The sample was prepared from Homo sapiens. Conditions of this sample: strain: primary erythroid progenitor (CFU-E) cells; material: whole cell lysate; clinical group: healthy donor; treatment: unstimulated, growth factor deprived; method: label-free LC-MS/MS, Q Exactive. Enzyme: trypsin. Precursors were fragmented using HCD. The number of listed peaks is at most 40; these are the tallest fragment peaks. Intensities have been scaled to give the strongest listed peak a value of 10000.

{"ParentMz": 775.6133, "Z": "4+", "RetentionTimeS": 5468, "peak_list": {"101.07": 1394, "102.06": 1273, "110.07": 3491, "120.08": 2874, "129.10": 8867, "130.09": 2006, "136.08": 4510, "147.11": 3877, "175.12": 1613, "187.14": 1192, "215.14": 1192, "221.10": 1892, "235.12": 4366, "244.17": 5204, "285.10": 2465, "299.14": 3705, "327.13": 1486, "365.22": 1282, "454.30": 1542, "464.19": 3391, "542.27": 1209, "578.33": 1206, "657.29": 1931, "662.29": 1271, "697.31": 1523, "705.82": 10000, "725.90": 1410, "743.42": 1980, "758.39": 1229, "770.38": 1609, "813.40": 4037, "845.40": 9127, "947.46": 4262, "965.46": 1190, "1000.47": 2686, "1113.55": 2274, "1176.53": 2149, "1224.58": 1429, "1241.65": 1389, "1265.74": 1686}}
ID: RQQEVETELKM[Oxidation]WDPHNDPNAQGDAFK (very likely, 90%)
Elemental formula: C132H199N39O46S
Error: +2.9 ppm
Backbone bonds with an ion: 11 of 25
From protein: U1 small nuclear ribonucleoprotein 70 kDa (SNRNP70, P08621)
Organism: Homo sapiens
Precursor neutral mass: 3098.424 Da
Order not shown by the fragments: R1-E4, V5-E6, T7-E8, M11-D13, N16-D17, P18-D23, A24-F25
Peak assignments: 101.07: imm. Q, 102.06: imm. E, 110.07: imm. H, 120.08: imm. F, 129.10: y1-H2O, 130.09: y1-NH3, 147.11: y1, 235.12: int. PH, 327.13: int. NDP, 365.22: y3, 464.19: int. DPHN, 542.27: b4, 657.29: y12(2+), 697.31: y13-NH3(2+), 705.82: y13(2+), 770.38: b6, 845.40: b13(2+), 947.46: y9, 1000.47: b8, 1113.55: b9, 1176.53: y11, 1241.65: b10